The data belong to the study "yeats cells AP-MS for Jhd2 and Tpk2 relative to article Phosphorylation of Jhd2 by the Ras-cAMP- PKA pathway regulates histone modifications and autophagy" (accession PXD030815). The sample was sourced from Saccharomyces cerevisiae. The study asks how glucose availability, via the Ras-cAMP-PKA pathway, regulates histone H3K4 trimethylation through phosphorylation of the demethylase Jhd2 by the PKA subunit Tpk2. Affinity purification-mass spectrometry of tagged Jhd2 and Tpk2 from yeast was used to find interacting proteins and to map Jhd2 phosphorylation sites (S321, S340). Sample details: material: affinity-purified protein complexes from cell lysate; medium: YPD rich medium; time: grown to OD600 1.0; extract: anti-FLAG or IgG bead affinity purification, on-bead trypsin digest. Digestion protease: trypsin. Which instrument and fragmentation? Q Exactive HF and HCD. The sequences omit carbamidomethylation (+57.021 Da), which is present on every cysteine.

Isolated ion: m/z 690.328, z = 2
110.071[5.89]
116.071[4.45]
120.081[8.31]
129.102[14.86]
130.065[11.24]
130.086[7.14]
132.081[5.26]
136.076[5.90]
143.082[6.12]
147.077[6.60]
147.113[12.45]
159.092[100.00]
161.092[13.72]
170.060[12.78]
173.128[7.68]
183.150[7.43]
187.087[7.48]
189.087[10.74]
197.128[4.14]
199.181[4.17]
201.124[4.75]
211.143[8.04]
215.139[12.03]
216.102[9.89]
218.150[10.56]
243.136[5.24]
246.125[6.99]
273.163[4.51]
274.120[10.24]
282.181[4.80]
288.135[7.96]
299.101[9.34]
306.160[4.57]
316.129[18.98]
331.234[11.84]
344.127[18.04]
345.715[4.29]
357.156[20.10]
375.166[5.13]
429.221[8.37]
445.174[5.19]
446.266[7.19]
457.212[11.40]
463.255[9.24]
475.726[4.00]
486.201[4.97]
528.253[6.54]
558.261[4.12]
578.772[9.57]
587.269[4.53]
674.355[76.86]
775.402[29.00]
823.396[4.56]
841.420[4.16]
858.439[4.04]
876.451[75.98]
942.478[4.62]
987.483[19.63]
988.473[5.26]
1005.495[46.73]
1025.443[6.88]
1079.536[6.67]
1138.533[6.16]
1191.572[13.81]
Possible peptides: {"TSWETTPMDIAK": "confident, 99%"}
PTMs: none
Theoretical neutral mass: 1378.6439 Da
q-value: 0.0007
Protein: Threonine--tRNA ligase, cytoplasmic (THS1, P04801)
Taxon: Saccharomyces cerevisiae
Order not fixed by the main ion series: T1-S2, P7-M8
Matched peaks: 129.102: y1-H2O; 130.086: y1-NH3; 147.113: y1; 159.092: Imm-W; 161.092: a2; 189.087: b2; 201.124: y2-NH3; 218.150: y2; 246.125: SW-CO internal; 274.120: SW internal; 288.135: WE-CO internal; 316.129: WE internal; 331.234: y3; 344.127: PMD internal; 357.156: b3-H2O; 375.166: b3; 445.174: TPMD internal; 446.266: y4; 457.212: PMDI internal; 486.201: b4-H2O; 528.253: PMDIA internal; 674.355: y6; 775.402: y7; 858.439: y8-H2O; 876.451: y8; 987.483: y9-H2O; 988.473: y9-NH3; 1005.495: y9; 1191.572: y10